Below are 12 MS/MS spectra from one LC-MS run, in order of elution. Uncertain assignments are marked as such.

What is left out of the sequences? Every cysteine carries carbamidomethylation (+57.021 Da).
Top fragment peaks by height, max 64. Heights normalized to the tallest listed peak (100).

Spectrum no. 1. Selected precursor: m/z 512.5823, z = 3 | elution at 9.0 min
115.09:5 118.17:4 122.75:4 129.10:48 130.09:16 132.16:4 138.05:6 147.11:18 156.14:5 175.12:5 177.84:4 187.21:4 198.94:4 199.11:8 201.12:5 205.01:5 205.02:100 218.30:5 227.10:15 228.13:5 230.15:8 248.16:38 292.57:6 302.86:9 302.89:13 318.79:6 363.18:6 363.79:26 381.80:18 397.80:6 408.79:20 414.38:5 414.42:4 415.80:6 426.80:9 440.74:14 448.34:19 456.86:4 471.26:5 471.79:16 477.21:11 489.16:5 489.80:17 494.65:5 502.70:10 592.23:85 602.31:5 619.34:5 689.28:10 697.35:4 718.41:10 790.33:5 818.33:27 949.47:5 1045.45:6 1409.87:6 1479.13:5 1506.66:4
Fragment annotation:
129.10 y1-18
130.09 y1-17
147.11 y1
230.15 y2-18
248.16 y2
363.18 y3
471.26 VQKD internal
477.21 b3
592.23 b4
602.31 y5-17
619.34 y5
689.28 b5
697.35 PEVQKD internal
718.41 y6
790.33 a6
818.33 b6
1045.45 b8
Shortlist: {"[+42.0106]-RYDDPEVQKDTK": "favoured"}

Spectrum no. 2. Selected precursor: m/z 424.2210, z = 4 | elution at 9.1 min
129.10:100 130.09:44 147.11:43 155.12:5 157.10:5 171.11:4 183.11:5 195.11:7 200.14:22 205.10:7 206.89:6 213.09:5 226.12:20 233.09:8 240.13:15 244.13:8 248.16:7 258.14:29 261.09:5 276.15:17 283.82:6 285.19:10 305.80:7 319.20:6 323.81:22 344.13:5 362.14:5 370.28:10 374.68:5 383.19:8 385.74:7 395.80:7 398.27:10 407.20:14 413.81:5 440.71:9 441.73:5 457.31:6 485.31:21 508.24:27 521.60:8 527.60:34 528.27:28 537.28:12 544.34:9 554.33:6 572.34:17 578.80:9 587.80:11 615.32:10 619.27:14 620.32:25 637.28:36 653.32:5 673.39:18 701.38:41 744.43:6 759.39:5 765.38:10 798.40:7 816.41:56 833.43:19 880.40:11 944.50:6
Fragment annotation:
129.10 y1-18
130.09 y1-17
147.11 y1
171.11 b2
200.14 a3
258.14 y2-18
276.15 y2
285.19 GGK[+42.0470] internal
344.13 ETM-18 internal
362.14 ETM internal
370.28 a4
374.68 y6-17^2
383.19 y6^2
398.27 b4
407.20 y3
440.71 y7^2
508.24 y4
527.60 y14^3
619.27 y5-18
637.28 y5
765.38 y6
880.40 y7
Shortlist: {"LGGK[+42.0470]LSSEDKETMEK": "probable"}

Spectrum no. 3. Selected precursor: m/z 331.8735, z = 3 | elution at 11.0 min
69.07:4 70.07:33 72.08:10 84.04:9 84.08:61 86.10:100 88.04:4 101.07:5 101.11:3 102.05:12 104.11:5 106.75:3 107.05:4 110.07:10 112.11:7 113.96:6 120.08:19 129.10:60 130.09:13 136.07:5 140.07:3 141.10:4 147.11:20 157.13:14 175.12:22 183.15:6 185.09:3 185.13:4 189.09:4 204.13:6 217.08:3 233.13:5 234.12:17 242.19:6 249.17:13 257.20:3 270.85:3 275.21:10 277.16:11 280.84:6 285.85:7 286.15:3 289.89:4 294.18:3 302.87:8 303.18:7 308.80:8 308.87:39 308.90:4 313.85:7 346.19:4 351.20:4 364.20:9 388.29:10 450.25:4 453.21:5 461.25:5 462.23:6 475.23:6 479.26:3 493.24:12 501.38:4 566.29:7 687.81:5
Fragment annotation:
84.04 Imm-E-18
84.08 Imm-K-17
86.10 Imm-L/I
101.11 Imm-K
102.05 Imm-E
110.07 Imm-H
112.11 a1
129.10 y1-18
130.09 y1-17
147.11 y1
249.17 a2
257.20 y2-18
275.21 y2
277.16 b2
346.19 b3-18
351.20 b6-18^2
364.20 b3
388.29 y3
475.23 b4-18
493.24 b4
501.38 y4
Shortlist: {"[+26.0157]-IHSEILKK": "probable"}

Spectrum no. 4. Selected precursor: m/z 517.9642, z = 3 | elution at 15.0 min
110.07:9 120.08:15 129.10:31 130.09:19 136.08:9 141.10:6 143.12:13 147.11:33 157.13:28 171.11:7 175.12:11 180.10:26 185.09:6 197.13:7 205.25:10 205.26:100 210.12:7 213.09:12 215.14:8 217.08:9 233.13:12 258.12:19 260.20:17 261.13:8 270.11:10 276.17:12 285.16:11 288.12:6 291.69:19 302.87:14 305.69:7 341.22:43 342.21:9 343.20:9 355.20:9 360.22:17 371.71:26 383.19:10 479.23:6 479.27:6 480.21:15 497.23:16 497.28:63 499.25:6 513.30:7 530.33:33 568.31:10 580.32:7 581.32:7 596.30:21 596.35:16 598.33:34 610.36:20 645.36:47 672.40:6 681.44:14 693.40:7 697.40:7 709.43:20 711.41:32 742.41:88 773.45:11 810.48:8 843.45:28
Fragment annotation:
129.10 y1-18
130.09 y1-17
147.11 y1
270.11 PN[+0.9840]G internal
285.16 GLN internal
305.69 b5^2
342.21 y3-18
343.20 y3-17
360.22 y3
371.71 y7^2
383.19 PN[+0.9840]GL internal
479.27 b4-18
497.23 PN[+0.9840]GLN internal
497.28 b4
513.30 y5-17
530.33 y5
596.30 PN[+0.9840]GLNV internal
610.36 b5
645.36 y6
681.44 a6
709.43 b6
742.41 y7
810.48 b7
843.45 y8
Shortlist: {"RKPDIVTPN[+0.9840]GLNVK": "secure"}

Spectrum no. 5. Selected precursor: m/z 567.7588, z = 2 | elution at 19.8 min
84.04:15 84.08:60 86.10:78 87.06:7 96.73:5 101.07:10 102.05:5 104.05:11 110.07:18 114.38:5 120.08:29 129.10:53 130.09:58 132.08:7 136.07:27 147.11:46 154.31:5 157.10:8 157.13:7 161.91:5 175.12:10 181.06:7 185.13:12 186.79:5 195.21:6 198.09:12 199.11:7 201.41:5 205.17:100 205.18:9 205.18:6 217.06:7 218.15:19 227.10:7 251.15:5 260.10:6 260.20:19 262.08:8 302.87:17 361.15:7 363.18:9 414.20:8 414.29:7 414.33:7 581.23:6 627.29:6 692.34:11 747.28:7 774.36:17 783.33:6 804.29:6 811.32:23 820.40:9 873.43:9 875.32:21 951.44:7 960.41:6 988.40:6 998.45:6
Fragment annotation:
84.04 Imm-E-18
84.08 Imm-K-17
86.10 Imm-L/I
87.06 Imm-N
102.05 Imm-E
104.05 Imm-M
120.08 Imm-F
129.10 y1-18
130.09 y1-17
147.11 y1
198.09 b2-64
260.20 y2
262.08 b2
361.15 b3
581.23 b5-64
627.29 y5
774.36 y6
811.32 b7-64
873.43 y7
875.32 b7
988.40 b8
Shortlist: {"M[+15.9949]NVFDTELK with a sodium ion in place of a proton (+21.982 Da) (unlocalised)": "probable"}

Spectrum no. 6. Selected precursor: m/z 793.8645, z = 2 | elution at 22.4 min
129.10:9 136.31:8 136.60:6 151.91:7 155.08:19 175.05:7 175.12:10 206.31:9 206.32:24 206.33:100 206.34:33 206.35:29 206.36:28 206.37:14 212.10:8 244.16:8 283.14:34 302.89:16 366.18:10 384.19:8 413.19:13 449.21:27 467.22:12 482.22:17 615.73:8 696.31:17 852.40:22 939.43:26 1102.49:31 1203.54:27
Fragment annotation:
155.08 b2
175.12 y1
283.14 b3
366.18 b4-18
384.19 b4
467.22 b5-18
482.22 y3
696.31 y5
852.40 y7
939.43 y8
1102.49 y9
1203.54 y10
Shortlist: {"[+26.0157]-AGQTTYSGVVDCFR": "probable"}

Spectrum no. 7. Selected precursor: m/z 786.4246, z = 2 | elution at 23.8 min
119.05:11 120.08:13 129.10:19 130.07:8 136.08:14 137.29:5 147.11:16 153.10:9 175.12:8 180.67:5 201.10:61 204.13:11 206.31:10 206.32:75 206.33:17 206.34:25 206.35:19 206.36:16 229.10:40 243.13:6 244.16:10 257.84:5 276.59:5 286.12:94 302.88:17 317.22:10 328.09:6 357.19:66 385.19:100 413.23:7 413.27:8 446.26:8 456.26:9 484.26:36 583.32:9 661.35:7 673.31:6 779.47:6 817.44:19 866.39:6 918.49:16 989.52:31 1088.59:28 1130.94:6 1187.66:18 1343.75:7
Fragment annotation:
129.10 y1-18
147.11 y1
201.10 a2
204.13 y2
229.10 b2
243.13 EI internal
286.12 b3
317.22 y3
357.19 a4
385.19 b4
446.26 y4
456.26 a5
484.26 b5
583.32 b6
661.35 y6
817.44 y8
918.49 y9
989.52 y10
1088.59 y11
1187.66 y12
1343.75 y14
Shortlist: {"[+26.0157]-AMGVVVATGVNTEIGK": "probable"}

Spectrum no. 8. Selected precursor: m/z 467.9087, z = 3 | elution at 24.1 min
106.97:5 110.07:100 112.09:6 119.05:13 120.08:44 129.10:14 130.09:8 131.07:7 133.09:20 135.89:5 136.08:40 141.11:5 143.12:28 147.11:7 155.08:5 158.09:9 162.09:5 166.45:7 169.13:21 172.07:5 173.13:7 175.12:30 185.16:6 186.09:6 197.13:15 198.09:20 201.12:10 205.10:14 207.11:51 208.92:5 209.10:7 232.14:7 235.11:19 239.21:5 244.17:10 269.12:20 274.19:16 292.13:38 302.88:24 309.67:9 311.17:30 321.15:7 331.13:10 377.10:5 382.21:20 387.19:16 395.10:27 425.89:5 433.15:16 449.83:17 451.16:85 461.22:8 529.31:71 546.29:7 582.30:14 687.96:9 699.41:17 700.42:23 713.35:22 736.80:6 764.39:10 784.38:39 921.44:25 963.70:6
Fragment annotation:
110.07 Imm-H
112.09 Imm-R-17
136.08 Imm-Y
158.09 y1-17
169.13 a2
175.12 y1
197.13 b2
309.67 b6^2
311.17 b3
321.15 y2-17
382.21 b4
461.22 y7^2
582.30 y4
713.35 y5
784.38 y6
921.44 y7
Shortlist: {"[+26.0157]-LGNAVHAMIMYR": "probable"}

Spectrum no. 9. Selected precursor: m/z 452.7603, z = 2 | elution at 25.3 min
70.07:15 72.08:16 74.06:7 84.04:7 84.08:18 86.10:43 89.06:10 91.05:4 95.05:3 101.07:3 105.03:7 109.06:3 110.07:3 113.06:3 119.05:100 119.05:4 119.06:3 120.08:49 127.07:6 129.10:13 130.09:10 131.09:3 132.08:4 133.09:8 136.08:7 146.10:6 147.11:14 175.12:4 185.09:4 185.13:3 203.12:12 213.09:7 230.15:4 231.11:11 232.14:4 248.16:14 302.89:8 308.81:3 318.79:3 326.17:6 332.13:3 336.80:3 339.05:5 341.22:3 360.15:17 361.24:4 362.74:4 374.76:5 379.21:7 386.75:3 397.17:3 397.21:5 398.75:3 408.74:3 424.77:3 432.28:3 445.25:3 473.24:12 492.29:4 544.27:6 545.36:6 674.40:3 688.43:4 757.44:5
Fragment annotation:
74.06 Imm-T
84.04 Imm-E-18
84.08 Imm-K-17
86.10 Imm-L/I
120.08 Imm-F
129.10 y1-18
130.09 y1-17
146.10 a1
147.11 y1
203.12 a2
230.15 y2-18
231.11 b2
248.16 y2
360.15 b3
361.24 y3
432.28 y4
473.24 b4
544.27 b5
545.36 y5
674.40 y6
Shortlist: {"[+26.0157]-FGELALTK": "favoured"}

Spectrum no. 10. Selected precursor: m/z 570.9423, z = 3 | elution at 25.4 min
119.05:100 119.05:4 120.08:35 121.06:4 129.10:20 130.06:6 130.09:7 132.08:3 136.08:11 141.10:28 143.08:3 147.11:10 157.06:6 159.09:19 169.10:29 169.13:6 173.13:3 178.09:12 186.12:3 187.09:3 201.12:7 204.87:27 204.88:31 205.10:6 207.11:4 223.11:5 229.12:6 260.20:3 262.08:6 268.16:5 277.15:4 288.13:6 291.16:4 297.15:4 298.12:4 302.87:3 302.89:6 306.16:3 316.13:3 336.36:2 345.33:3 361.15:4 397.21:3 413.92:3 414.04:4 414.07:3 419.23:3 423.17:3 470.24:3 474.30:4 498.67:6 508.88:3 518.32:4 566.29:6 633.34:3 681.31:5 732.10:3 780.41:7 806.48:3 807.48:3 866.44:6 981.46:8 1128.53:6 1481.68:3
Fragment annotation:
120.08 Imm-F
129.10 y1-18
130.09 y1-17
141.10 a2
147.11 y1
159.09 Imm-W
169.10 b2
268.16 b3
291.16 y3
397.21 b4
419.23 y4
566.29 y5
681.31 y6
866.44 y8
981.46 y9
1128.53 y10
Shortlist: {"[+26.0157]-AAVEWFDGKDFQGSK": "probable"}

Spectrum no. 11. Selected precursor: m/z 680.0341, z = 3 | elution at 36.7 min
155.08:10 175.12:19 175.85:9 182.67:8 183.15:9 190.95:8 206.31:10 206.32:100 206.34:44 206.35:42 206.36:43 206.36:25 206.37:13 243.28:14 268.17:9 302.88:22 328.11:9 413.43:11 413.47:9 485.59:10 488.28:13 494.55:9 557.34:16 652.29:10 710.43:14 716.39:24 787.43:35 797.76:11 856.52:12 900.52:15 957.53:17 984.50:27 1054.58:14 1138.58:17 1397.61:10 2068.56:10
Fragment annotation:
175.12 y1
488.28 y4
710.43 b5
716.39 y6
787.43 y7
900.52 y8
957.53 y9
984.50 b7
1054.58 y10
1138.58 b9
Shortlist: {"[+42.0106]-RWLVLCNPGLAEVIAER": "favoured"}

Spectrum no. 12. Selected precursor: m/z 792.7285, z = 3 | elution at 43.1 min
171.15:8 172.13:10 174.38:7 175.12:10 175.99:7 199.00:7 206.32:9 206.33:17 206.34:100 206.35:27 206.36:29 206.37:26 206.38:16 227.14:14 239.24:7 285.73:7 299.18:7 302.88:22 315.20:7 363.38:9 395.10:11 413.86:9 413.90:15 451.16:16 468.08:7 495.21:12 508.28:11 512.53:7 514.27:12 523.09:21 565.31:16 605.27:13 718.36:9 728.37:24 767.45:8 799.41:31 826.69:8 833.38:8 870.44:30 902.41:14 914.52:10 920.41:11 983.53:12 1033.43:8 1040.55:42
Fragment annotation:
175.12 y1
227.14 b2
508.28 y4
565.31 y5
605.27 b5
718.36 b6
728.37 y6
799.41 y7
833.38 b7
870.44 y8
902.41 b8-18
920.41 b8
983.53 y9
1040.55 y10
Shortlist: {"[+42.0106]-LAACFLDSMATLGLAAYGYGIR": "probable"}

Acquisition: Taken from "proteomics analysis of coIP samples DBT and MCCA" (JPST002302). Sample organism: Mus musculus. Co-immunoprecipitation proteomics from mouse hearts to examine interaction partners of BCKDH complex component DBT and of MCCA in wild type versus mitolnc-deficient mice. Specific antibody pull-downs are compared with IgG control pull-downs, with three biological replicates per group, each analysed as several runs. Sample conditions: genotype: wild type; treatment: IgG control pull-down. Protease: trypsin. The spectra come from Q Exactive, and fragmentation was by HCD.